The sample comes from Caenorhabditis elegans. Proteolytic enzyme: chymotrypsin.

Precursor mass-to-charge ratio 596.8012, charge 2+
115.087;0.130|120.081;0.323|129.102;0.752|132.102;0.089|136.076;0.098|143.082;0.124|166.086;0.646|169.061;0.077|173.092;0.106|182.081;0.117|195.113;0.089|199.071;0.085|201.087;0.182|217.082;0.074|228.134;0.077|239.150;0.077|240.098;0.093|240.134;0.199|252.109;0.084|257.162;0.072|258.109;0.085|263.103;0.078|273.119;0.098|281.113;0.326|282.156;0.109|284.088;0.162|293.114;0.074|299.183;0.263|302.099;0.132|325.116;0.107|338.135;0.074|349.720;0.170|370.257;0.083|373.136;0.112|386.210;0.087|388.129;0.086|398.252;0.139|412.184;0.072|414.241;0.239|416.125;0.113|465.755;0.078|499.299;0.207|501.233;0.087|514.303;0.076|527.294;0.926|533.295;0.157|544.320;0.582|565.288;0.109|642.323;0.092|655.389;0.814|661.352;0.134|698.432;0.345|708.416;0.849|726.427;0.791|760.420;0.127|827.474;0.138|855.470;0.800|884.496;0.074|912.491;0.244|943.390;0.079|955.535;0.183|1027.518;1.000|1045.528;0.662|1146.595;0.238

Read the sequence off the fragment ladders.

For the precursor at m/z 596.8012 in charge state 2+, the neutral mass is 1191.588 Da.

y ions, from the C-terminus, starting at water plus a proton (19.018):
y1 166.086: +147.068 = F
y2 281.113: +115.027 = D
y3 338.135: +57.022 = G
Step from the last y ion to MH+: 854.46 = a stretch that the mass alone does not identify

From the N-terminus, the b series, with one proton (1.007) as its origin:
b2 143.082: +142.075 = possibly A + A
b3 299.183: +156.101 = R
b4 398.252: +99.069 = V
b5 527.294: +129.042 = E
b6 655.389: +128.095 = K
b7 726.427: +71.038 = A
b8 855.470: +129.043 = E
b9 912.491: +57.021 = G
b10 1027.518: +115.027 = D
From the final b ion to the full peptide (MH+, water subtracted): 147.07 = F

Partial sequence: <gap 142.075>RVEKAEGDF.

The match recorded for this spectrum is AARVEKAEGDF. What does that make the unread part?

142.075: AA, 142.074 by calculation
Whole peptide: calculated 1191.588 Da, measured 1191.588.

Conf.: 0.99
Ion assignments: 115.09 a2, 120.08 imm(F), 143.08 b2, 166.09 y1, 173.09 int(AE-CO), 201.09 int(AE), 240.10 int(AEG-H2O), 258.11 int(AEG), 263.10 y2-H2O, 281.11 y2, 282.16 b3-NH3, 284.09 int(EGD-H2O), 299.18 b3, 302.10 int(EGD), 338.14 y3, 370.26 a4, 373.14 int(AEGD), 398.25 b4, 499.30 a5, 527.29 b5, 655.39 b6, 698.43 a7, 708.42 b7-H2O, 726.43 b7, 827.47 a8, 855.47 b8, 884.50 a9, 912.49 b9, 1027.52 b10